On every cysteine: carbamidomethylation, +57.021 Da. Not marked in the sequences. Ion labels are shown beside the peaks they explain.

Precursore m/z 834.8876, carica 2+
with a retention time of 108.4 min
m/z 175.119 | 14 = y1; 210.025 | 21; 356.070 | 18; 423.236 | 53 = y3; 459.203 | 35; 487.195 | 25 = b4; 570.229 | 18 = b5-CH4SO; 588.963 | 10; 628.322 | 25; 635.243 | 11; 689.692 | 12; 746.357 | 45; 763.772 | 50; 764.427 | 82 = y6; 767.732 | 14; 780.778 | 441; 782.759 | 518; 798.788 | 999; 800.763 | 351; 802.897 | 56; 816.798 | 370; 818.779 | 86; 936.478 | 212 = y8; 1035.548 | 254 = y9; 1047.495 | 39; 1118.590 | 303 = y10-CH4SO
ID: SFDHM(+15.99)VGDLIDFTR
ID confidence: 0.90
Share of listed intensity explained: 24%
Cleavages seen: 6 of 13
Precursor neutral mass: 1667.761 Da
Order not fixed by the main ion series: S1-H4, G7-D8, L9-D11, F12-T13

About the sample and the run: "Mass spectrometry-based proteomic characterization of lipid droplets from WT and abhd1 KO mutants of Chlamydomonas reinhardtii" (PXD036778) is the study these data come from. The sample is from Chlamydomonas reinhardtii. Recorded for this sample: material: isolated lipid droplets; treatment: nitrogen starvation; genotype: abhd1-1 knockout. The protein sample was treated with trypsin for digestion. What were the spectra measured on? Q Exactive HF.